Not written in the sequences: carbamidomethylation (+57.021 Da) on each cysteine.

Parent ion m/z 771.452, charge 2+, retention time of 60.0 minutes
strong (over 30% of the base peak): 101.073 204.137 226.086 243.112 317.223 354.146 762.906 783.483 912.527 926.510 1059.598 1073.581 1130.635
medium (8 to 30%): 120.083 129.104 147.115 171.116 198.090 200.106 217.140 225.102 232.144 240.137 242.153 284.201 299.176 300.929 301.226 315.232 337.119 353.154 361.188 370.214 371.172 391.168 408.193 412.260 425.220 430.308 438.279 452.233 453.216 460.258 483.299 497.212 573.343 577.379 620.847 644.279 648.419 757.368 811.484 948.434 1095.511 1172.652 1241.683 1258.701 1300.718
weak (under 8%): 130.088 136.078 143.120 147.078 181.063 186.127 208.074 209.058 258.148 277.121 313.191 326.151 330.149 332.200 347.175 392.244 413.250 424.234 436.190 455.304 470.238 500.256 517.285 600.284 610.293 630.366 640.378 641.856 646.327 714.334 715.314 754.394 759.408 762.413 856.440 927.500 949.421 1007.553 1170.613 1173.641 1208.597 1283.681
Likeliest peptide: LGIQAFEPILVEGR, very high, 99%
Matched intensity: 36%
Source protein: DNA-directed RNA polymerase subunit beta' (rpoC, P77839)
Position in protein: 421-434
Measured neutral mass: 1540.889 Da
Residues the ladder does not order: L1-G2, P8-I9, G13-R14
Assignments: 783.483 is y7 | 1059.598 is y9 | 1130.635 is y10 | 912.527 is y8 | 101.073 is immonium Q | 120.083 is immonium F | 370.214 is internal-GIQA | 361.188 is y3 | 299.176 is internal-GIQ | 1258.701 is y11 | 620.847 is y11-18^2 | 232.144 is y2 | 460.258 is y4 | 284.201 is b3 | 483.299 is b5 | 412.260 is b4 | 171.116 is b2 | 573.343 is y5 | 455.304 is a5 | 313.191 is internal-IQA | 143.120 is a2 | 392.244 is y7^2 | 759.408 is b7 | 347.175 is internal-QAF | 630.366 is b6
Another precursor seems to contribute: QNQVFDYAFILGK/2 at m/z 771.91, with 147.115 is y1 | 204.137 is y2 | 243.112 is b2 | 317.223 is y3 | 371.172 is b3 | 430.308 is y4 | 577.379 is y5 | 648.419 is y6 | 811.484 is y7 | 926.510 is y8 | 1073.581 is y9 | 1172.652 is y10 | 1300.718 is y11

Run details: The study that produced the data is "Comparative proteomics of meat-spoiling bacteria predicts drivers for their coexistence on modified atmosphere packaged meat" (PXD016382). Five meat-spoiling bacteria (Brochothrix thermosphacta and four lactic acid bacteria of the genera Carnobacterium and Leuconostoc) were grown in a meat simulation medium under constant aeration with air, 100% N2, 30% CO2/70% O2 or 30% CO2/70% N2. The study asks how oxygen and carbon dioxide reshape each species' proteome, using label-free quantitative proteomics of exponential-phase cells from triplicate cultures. Proteins were digested with trypsin. Acquisition details: instrument Q Exactive HF-X, fragmentation HCD.